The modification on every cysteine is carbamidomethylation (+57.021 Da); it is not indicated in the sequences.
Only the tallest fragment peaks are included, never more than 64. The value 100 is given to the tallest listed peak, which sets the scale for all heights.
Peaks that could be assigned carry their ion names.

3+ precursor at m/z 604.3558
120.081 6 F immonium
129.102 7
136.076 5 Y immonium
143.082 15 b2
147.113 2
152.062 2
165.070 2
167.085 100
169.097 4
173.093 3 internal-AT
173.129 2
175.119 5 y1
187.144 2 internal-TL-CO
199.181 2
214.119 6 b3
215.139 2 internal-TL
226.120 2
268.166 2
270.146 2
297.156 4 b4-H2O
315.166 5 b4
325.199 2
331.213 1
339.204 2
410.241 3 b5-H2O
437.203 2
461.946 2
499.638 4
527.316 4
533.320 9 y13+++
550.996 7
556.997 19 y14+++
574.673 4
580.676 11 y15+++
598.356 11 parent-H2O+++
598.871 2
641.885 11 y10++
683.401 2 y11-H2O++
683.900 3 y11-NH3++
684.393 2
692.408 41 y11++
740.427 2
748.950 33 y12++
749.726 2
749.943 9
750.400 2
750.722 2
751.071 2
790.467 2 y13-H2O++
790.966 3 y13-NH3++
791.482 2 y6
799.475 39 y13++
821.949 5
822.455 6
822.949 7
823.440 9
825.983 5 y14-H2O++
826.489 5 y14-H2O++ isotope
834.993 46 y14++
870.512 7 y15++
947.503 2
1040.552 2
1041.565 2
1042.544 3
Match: AAATLTSKLYSLLFRR - 99%
Mass error: -0.5 ppm | Backbone bonds with an ion: 8 of 15

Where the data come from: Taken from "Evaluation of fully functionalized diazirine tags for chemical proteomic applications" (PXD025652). Sample from Homo sapiens. Click to biotin-azide, streptavidin enrichment, on-bead trypsin digestion, TMT10 labeling, high-pH fractionation, nanoLC on Orbitrap Fusion Lumos with MS3 quantification. Cleaved with trypsin. Acquisition: HCD on Orbitrap Fusion Lumos.